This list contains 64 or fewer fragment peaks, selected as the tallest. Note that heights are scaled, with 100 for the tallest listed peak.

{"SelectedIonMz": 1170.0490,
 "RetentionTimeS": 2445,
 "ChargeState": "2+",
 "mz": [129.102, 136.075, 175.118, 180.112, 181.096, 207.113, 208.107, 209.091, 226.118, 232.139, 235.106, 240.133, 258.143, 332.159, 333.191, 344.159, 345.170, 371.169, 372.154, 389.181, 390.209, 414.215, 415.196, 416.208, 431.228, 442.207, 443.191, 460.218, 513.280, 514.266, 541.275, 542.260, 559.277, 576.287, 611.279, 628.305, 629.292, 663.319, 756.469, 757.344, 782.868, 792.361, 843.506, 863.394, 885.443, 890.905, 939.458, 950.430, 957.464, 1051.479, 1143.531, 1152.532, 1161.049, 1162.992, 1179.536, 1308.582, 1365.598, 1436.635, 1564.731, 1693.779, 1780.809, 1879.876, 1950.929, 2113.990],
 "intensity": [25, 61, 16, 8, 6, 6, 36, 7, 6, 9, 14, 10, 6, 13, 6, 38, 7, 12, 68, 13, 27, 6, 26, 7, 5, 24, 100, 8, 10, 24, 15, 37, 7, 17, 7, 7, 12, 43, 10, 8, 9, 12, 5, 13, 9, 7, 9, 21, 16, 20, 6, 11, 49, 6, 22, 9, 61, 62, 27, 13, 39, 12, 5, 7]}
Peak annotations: 175.118 (y1) | 232.139 (y2) | 333.191 (y3) | 390.209 (y4) | 576.287 (y5) | 663.319 (y6) | 792.361 (y7) | 863.394 (y8) | 950.430 (y9) | 1051.479 (y10) | 1179.536 (y11) | 1308.582 (y12) | 1365.598 (y13) | 1436.635 (y14) | 1564.731 (y15) | 782.868 (y15++) | 1693.779 (y16) | 1780.809 (y17) | 890.905 (y17++) | 1879.876 (y18) | 2113.990 (y20) | 226.118 (b2) | 389.181 (b3) | 460.218 (b4) | 208.107 (b2-H2O) | 209.091 (b2-NH3) | 371.169 (b3-H2O) | 372.154 (b3-NH3) | 442.207 (b4-H2O) | 443.191 (b4-NH3) | 541.275 (b5-H2O) | 542.260 (b5-NH3) | 628.305 (b6-H2O) | 629.292 (b6-NH3) | 757.344 (b7-H2O) | 885.443 (b8-H2O) | 957.464 (b9-NH3) | 1143.531 (b11-NH3) | 1161.049 (precursor-H2O++) | 207.113 (internal-YA-CO) | 235.106 (internal-YA) | 240.133 (internal-EK-H2O) | 258.143 (internal-EK) | 332.159 (internal-PYA) | 431.228 (internal-PYAV) | 136.075 (immonium Y)
Likeliest peptide: QPYAVSEKAGEQTSAESWGTGR
Chance of being right: 0.99
Other possibilities: nothing close
PTMs: none
Formula: C99H151N29O37
Theoretical neutral mass: 2338.0826 Da
Precursor error: +0.4 ppm
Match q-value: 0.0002

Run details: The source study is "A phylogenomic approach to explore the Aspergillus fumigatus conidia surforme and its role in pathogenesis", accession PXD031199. Recorded for this sample: material: conidial surface peptides (trypsin shaving); medium: potato dextrose agar. Digest: trypsin. Note that the instrument was Q Exactive HF.